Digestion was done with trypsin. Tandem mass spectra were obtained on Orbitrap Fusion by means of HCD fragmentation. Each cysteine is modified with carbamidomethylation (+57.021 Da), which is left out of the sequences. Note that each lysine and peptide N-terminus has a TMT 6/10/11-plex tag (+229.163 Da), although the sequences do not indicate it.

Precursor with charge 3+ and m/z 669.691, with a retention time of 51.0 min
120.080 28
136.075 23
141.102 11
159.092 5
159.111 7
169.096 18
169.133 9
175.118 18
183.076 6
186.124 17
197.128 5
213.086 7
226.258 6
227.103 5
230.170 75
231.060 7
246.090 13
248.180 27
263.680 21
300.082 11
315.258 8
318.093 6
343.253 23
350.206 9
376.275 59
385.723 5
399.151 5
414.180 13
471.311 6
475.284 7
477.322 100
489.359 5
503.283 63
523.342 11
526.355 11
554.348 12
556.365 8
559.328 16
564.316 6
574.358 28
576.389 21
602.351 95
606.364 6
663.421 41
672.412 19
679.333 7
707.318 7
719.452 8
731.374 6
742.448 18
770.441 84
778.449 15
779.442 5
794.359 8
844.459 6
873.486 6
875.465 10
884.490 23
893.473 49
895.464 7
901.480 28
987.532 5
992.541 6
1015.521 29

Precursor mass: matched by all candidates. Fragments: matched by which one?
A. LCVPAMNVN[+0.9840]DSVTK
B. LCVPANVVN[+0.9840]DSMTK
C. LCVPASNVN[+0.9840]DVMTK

LCVPAMNVN[+0.9840]DSVTK, candidate A.

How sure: 99%
Marked peaks: 376.275 y(1), 477.322 y(2), 576.389 y(3), 663.421 y(4), 778.449 y(5), 893.473 y(6), 992.541 y(7), 343.253 b(1), 503.283 b(2), 602.351 b(3), 770.441 b(5), 901.480 b(6), 1015.521 b(7), 875.465 y(6)-H2O, 315.258 a(1), 475.284 a(2), 574.358 a(3), 742.448 a(5), 873.486 a(6), 987.532 a(7), 141.102 internal PA-CO, 169.096 internal PA, 169.133 internal VP-CO, 197.128 internal VP, 231.060 internal N[+0.9840]D, 246.090 internal MN, 300.082 internal N[+0.9840]DS-H2O, 318.093 internal N[+0.9840]DS, 414.180 internal PAMN, 230.170 tag ion